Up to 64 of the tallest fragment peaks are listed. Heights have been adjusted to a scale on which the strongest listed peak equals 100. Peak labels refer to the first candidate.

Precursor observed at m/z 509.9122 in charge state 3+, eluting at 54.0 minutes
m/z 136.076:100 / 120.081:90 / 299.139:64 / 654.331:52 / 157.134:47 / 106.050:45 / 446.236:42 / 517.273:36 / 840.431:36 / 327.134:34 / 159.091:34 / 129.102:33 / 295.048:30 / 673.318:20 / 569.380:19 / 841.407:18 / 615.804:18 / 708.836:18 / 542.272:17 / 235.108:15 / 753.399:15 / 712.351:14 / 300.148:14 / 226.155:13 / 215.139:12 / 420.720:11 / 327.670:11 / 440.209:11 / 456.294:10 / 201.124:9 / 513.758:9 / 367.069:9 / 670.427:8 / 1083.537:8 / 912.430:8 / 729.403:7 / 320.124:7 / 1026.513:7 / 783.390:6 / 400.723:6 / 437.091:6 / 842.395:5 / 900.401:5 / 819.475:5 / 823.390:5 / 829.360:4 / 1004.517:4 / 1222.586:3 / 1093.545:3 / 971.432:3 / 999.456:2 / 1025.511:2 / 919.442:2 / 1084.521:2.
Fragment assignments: 106.050 (y1 +S) | 327.134 (b2 +YY) | 1093.545 (b9) | 1222.586 (b10 +E) | 999.456 (y9-H2O) | 299.139 (a2) | 712.351 (int(PKIEDE)) | 136.076 (Imm-Y)
Assignment: YYLAPKIEDEEAS (prob. 0.90)
PTMs: none | Elemental formula: C69H102N14O25 | Error: +0.5 ppm | Share of listed intensity explained: 26% | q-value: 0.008 | Source protein: Proliferating cell nuclear antigen (Pcna, P17918) | Protein positions: 249-261 | Species: Mus musculus | Neutral mass: 1526.715 Da
Looks chimeric with: IADFGWSVHAPSSR (3+), giving 446.236 (y4) | 517.273 (y5) | 654.331 (y6) | 753.399 (y7) | 840.431 (y8) | 1026.513 (y9) | 1083.537 (y10) | 1084.521 (b10)

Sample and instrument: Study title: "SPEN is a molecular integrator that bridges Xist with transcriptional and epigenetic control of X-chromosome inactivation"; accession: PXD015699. The material is from Mus musculus. Recorded for this sample: material: nuclear extract; extract: GFP-trap immunoprecipitate. The protease here was trypsin. Data were collected with HCD fragmentation on Q Exactive HF-X.